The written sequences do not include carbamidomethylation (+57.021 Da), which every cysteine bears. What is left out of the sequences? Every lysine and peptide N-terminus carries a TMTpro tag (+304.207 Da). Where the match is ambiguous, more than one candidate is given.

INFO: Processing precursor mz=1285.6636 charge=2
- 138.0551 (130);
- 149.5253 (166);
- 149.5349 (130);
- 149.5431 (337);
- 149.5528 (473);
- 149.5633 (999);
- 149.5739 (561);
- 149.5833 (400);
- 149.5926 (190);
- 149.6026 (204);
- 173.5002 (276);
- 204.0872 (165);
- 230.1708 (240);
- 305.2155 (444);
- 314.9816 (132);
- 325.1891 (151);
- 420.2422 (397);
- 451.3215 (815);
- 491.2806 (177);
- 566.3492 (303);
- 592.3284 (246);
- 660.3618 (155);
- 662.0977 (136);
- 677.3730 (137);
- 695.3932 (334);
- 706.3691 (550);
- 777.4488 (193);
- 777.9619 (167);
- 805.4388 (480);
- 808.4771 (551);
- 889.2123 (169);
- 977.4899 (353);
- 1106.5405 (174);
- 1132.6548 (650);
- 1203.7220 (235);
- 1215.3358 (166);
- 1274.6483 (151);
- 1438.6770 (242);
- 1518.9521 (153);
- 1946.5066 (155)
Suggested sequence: DATNVGDEGGFAPNILEN[Deamidated]K
Estimated confidence: almost certain, 99%
Modified residues: deamidation on N18; Cleavages seen: 12 of 18; From protein: Alpha-enolase (Eno1, P17182); Protein positions: 203-221; Species: Mus musculus; Precursor neutral mass: 2569.313 Da
Fragment ions: 451.3215: y1, 566.3492: y2, 695.3932: y3, 808.4771: y4, 1132.6548: y7, 420.2422: b1, 491.2806: b2, 592.3284: b3, 706.3691: b4, 805.4388: b5, 977.4899: b7, 1106.5405: b8, 1438.6770: b12, 777.4488: a5, 325.1891: int(PNI), 305.2155: cleaved tag

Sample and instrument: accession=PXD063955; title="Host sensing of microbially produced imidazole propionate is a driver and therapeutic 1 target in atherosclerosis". Origin (species): Mus musculus. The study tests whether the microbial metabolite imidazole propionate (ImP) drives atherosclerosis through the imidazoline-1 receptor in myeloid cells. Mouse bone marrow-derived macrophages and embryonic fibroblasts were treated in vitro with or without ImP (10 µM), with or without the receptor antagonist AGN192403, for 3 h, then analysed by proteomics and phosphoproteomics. The peptides result from digestion with trypsin. Spectra from Orbitrap Fusion, fragmentation method HCD.